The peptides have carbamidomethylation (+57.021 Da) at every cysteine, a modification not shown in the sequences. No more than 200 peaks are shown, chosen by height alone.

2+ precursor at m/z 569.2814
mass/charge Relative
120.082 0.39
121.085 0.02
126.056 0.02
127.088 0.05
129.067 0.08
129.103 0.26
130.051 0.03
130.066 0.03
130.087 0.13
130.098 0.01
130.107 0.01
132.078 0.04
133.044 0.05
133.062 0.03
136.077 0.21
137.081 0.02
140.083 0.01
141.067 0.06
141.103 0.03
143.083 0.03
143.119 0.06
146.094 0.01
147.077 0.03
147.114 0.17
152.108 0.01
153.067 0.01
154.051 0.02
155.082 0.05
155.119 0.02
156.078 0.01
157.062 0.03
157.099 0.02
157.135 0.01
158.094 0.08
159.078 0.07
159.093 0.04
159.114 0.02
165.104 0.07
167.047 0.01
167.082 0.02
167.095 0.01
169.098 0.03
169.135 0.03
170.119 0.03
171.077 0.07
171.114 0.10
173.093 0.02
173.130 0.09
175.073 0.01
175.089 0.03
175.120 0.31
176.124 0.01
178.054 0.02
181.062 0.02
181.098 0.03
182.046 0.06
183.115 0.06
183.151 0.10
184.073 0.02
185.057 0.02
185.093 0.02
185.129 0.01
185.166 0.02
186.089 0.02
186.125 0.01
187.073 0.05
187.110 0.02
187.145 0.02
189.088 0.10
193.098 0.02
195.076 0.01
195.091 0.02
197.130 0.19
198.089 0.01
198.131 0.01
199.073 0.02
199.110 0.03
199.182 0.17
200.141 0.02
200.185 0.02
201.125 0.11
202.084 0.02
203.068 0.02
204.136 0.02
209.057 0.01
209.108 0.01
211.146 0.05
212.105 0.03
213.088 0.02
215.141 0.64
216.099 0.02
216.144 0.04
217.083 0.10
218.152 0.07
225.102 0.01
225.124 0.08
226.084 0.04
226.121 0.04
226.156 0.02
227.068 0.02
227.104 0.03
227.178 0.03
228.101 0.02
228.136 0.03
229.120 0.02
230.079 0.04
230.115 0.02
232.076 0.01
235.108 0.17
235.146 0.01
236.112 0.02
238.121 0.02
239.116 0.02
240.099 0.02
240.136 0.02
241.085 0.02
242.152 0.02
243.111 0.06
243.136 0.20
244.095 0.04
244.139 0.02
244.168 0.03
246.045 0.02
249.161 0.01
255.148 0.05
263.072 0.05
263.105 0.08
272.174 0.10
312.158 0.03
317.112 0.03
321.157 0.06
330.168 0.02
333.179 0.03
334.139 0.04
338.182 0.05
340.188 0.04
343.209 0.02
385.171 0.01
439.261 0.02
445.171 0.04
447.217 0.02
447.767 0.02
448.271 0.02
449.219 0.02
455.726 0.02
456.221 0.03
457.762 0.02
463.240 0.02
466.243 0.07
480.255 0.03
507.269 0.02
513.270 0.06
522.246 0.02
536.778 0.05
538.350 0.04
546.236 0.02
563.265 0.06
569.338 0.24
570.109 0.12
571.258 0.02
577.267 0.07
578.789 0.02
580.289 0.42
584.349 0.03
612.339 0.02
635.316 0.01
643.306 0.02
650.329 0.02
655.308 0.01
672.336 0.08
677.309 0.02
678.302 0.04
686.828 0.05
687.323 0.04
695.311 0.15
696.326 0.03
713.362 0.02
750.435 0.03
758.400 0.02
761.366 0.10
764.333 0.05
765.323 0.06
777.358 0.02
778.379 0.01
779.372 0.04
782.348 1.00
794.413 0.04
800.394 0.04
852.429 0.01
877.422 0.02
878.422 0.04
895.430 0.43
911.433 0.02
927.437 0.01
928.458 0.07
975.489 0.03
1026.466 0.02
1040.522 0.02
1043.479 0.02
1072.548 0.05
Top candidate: ELISDNQYR - 99%
Mods: none; Formula: C48H76N14O18; Monoisotopic mass: 1136.5462 Da; Protein: DNA replication licensing factor MCM3 (MCM3, P25205); Protein positions: 38-46; Protein's organism: Homo sapiens; Observed mass: 1136.548 Da
Annotated peaks: immonium Y (136.08), immonium Y iso1 (137.08), y1-NH3+ (158.09), internal-IS-CO (173.13), internal-SD-CO (175.07), y1+ (175.12), y1+ iso1 (176.12), internal-IS-H2O (183.12), internal-SD-H2O (185.06), internal-LI-CO (199.18), internal-LI-CO iso1 (200.19), internal-IS (201.13), internal-DN-CO (202.08), internal-SD (203.07), a2+ (215.14), a2+ iso1 (216.14), b2-H2O+ (225.12), internal-LI (227.18), internal-DN (230.08), internal-NQ (243.11), b2+ (243.14), b2+ iso1 (244.14), internal-SDN (317.11), y2-NH3+ (321.16), y2+ (338.18), internal-SDNQ (445.17), y3-NH3+ (449.22), y3+ (466.24), y4-NH3+ (563.27), y4+ (580.29), b6-NH3+ (655.31), b6+ (672.34), y5-H2O+ (677.31), y5-NH3+ (678.30), y5+ (695.31), y6-H2O+ (764.33), y6-NH3+ (765.32), y6+ (782.35), b7+ (800.39), y7-H2O+ (877.42), y7-NH3+ (878.42), y7+ (895.43)

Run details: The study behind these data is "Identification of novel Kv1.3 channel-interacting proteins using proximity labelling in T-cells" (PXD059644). The sample material stems from Homo sapiens. Recorded for this sample: strain: Jurkat clone E6-1; material: cells; medium: RPMI-1640 with 10% FBS. Enzymatic digestion was performed using trypsin. Which instrument? Q Exactive. Peaks come from MaxQuant's processed lists, in which most multiply charged fragments are given as 1+.